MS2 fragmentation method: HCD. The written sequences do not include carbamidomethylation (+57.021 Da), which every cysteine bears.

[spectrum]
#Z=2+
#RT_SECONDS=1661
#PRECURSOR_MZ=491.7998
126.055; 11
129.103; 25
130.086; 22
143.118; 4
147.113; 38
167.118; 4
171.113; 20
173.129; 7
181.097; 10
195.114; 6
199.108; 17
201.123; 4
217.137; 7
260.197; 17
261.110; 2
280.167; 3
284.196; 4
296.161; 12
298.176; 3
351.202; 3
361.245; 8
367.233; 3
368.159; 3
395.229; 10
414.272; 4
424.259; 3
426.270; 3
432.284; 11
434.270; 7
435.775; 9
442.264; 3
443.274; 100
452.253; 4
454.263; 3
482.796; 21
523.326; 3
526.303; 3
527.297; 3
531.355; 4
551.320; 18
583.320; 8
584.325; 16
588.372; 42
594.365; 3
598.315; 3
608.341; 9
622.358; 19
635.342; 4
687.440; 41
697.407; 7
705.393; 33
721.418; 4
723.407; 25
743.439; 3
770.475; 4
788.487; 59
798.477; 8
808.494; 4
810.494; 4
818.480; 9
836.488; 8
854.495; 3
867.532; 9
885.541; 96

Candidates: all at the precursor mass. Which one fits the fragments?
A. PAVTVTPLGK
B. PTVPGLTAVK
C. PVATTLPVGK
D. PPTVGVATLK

PPTVGVATLK, listed as D. Matches (b and y ions) = 5 for A, 10 for B, 4 for C and 18 for D.

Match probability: 99%
Fragment ions: 129.103 (y1-H2O); 130.086 (y1-NH3); 143.118 (internal VA-CO); 147.113 (y1); 167.118 (a2); 171.113 (internal VA); 173.129 (internal TV-CO); 181.097 (internal PT-H2O); 195.114 (b2); 199.108 (internal PT); 201.123 (internal TV); 260.197 (y2); 280.167 (internal PTV-H2O); 296.161 (b3); 298.176 (internal PTV); 361.245 (y3); 367.233 (a4); 395.229 (b4); 414.272 (y4-H2O); 424.259 (a5); 432.284 (y4); 434.270 (y9-H2O^2+); 443.274 (y9^2+); 452.253 (b5); 454.263 (internal PTVGV); 482.796 (parent-H2O^2+); 523.326 (a6); 531.355 (y5); 551.320 (b6); 588.372 (y6); 594.365 (a7); 622.358 (b7); 687.440 (y7); 705.393 (b8-H2O); 723.407 (b8); 770.475 (y8-H2O); 788.487 (y8); 808.494 (a9); 818.480 (b9-H2O); 836.488 (b9); 867.532 (y9-H2O); 885.541 (y9)